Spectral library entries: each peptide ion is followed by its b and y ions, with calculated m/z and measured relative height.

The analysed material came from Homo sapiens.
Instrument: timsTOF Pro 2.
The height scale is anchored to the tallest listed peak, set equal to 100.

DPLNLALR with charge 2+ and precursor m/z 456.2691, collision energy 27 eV
ion at 288.203, 11 "y2+"
ion at 326.171, 26 "b3+"
ion at 359.240, 13 "y3+"
ion at 440.214, 8 "b4+"
ion at 553.298, 16 "b5+"
ion at 586.367, 100 "y5+"
ion at 624.335, 17 "b6+"
ion at 737.419, 13 "b7+"

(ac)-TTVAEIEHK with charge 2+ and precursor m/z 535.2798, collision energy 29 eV
ion at 284.172, 96 "y2+"
ion at 344.182, 17 "b3+"
ion at 526.298, 100 "y4+"
ion at 544.261, 11 "b5+"
ion at 655.341, 7 "y5+"
ion at 657.345, 14 "b6+"
ion at 726.378, 13 "y6+"
ion at 786.388, 27 "b7+"
ion at 825.446, 10 "y7+"
ion at 923.447, 8 "b8+"

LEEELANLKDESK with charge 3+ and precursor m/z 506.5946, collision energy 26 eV
ion at 452.740, 54 "y8++"
ion at 478.214, 46 "y4+"
ion at 509.282, 43 "y9++"
ion at 573.804, 40 "y10++"
ion at 578.298, 57 "b10++"
ion at 606.309, 9 "y5+"
ion at 614.303, 100 "b5+"
ion at 638.325, 62 "y11++"
ion at 702.846, 43 "y12++"
ion at 833.436, 35 "y7+"
ion at 1017.557, 39 "y9+"

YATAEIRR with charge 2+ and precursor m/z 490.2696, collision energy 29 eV
ion at 235.108, 46 "b2+"
ion at 331.220, 32 "y2+"
ion at 336.155, 33 "b3+"
ion at 407.193, 16 "b4+"
ion at 444.304, 65 "y3+"
ion at 536.235, 27 "b5+"
ion at 573.347, 28 "y4+"
ion at 644.384, 51 "y5+"
ion at 649.319, 42 "b6+"
ion at 745.432, 64 "y6+"
ion at 805.420, 57 "b7+"
ion at 816.469, 100 "y7+"

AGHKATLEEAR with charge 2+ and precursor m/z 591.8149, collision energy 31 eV
ion at 246.156, 27 "y2+"
ion at 266.125, 24 "b3+"
ion at 375.199, 32 "y3+"
ion at 394.220, 24 "b4+"
ion at 465.257, 17 "b5+"
ion at 504.241, 43 "y4+"
ion at 566.305, 9 "b6+"
ion at 617.325, 11 "y5+"
ion at 679.389, 17 "b7+"
ion at 718.373, 55 "y6+"
ion at 789.410, 100 "y7+"
ion at 808.431, 17 "b8+"
ion at 917.505, 29 "y8+"
ion at 937.474, 24 "b9+"